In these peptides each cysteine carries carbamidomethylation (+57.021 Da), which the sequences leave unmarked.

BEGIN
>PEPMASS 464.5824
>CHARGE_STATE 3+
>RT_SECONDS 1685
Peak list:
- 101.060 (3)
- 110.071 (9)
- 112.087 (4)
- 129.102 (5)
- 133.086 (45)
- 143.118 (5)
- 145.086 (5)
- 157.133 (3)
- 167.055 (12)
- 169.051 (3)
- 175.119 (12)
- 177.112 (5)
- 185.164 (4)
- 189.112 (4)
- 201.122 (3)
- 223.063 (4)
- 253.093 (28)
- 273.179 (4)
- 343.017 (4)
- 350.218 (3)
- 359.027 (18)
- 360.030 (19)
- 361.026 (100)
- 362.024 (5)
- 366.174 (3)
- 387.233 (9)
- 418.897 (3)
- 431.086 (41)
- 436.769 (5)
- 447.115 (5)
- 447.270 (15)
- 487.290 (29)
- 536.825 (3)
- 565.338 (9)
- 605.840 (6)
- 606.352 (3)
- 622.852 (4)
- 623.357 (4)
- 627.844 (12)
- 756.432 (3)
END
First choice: M(+15.99)DGVTVVETLRR (firm, 99%)
Modified residues: oxidation on M1; Formula: C57H102N18O20S; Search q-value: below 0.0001; From protein: Two-component response regulator (CCNA_02845, A0A0H3CD88); Residues: 57-68; Taxon: Caulobacter vibrioides; Observed mass: 1390.725 Da
Peak annotations: imm R-NH3 = 112.087, y1 = 175.119, y4²⁺ = 273.179, y6²⁺ = 387.233, y7²⁺ = 436.769, y8²⁺ = 487.290, y9²⁺ = 536.825, y10²⁺ = 565.338, y11²⁺ = 622.852, y11²⁺+i = 623.357, y6-NH3 = 756.432

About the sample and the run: The sample was prepared from Caulobacter vibrioides. Conditions of this sample: strain: NA1000 derivative; material: cells; extract: anti-FLAG co-immunoprecipitation after formaldehyde crosslinking. The protein sample was treated with trypsin for digestion. Instrument: Q Exactive Plus (fragmentation by HCD).